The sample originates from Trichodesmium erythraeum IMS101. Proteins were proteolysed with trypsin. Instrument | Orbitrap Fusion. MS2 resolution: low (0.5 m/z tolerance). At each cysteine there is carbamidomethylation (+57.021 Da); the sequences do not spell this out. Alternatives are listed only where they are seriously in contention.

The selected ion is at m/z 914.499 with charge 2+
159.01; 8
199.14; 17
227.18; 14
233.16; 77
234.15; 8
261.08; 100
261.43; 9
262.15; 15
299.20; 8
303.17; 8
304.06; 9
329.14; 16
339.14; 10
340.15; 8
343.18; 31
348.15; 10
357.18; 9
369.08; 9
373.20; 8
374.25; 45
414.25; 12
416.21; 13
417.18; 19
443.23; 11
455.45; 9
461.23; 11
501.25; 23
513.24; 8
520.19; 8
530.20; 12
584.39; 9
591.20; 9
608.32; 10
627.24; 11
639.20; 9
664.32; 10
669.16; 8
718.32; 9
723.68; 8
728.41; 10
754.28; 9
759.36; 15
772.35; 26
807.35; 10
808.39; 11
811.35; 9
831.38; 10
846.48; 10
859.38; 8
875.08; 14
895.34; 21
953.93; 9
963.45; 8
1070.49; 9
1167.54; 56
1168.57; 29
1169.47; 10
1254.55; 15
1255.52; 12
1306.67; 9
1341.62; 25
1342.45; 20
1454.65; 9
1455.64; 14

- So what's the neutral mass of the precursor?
  Using (m/z − 1.00728) × 2, the mass is 1826.983 Da.

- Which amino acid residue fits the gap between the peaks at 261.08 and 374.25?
  The distance between the peaks is 113.17, which fits the residue mass of leucine or isoleucine (L/I), 113.08.

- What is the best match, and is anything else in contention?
  FIILSSPTGTFYSAPVK
Estimated confidence: 99%

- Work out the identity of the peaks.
  a_2 = 233.16, b_2 = 261.08, y_3 = 343.18, b_3 = 374.25, y_4 = 414.25, y_5 = 501.25, y_11²⁺ = 584.39, y_6 = 664.32, y_7 = 811.35, b_8 = 859.38, y_10 = 1070.49, y_11 = 1167.54, y_11 13C = 1168.57, y_12 = 1254.55, y_12 13C = 1255.52, y_13 = 1341.62, y_13 13C = 1342.45, y_14 = 1454.65

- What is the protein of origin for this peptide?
  branched-chain-amino-acid transaminase (Tery_0889, Q117N4), residues 161 to 177.

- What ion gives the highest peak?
  Peak at m/z 261.08, assigned b_2: the first 2 residues (FI), charge 1+.